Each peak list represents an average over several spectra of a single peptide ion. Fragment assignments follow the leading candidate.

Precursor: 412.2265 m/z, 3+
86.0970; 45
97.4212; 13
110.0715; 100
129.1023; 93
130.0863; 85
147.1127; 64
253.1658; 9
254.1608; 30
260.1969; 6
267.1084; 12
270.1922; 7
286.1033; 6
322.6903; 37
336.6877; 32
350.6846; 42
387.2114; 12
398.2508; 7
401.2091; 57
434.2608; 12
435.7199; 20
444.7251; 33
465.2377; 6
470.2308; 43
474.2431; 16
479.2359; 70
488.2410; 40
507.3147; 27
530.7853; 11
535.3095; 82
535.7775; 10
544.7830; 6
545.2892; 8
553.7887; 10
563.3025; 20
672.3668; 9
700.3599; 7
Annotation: {"147.1127": "y(1) +K", "260.1969": "y(2) +L", "434.2608": "y(4) +SS", "563.3025": "y(5) +E", "700.3599": "y(6) +H", "350.6846": "y(6)^2", "270.1922": "b(2) +LR", "398.2508": "b(3) +Q", "535.3095": "b(4) +H", "672.3668": "b(5) +H", "336.6877": "b(5)^2", "401.2091": "b(6)^2 +E", "444.7251": "b(7)^2 +S", "488.2410": "b(8)^2 +S", "544.7830": "b(9)^2 +L", "129.1023": "y(1)-H2O", "130.0863": "y(1)-NH3", "545.2892": "y(5)-H2O", "474.2431": "y(8)-H2O^2", "253.1658": "b(2)-NH3", "435.7199": "b(7)-H2O^2", "479.2359": "b(8)-H2O^2", "535.7775": "b(9)-H2O^2", "507.3147": "a(4)", "267.1084": "internal HE", "86.0970": "immonium L/I", "110.0715": "immonium H"}
Candidates: {"LRQHHESSLK": "confident, 99%"}
Formula: C52H87N19O16; Intensity explained: 84%; Source protein: Cystathionine beta-lyase MetC (metC, P06721); Position in protein: 263-272; Taxon: Escherichia coli; Residues whose order the peaks leave open: L1-R2

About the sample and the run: The sample was sourced from Escherichia coli. The technique used to fragment the peptides was HCD.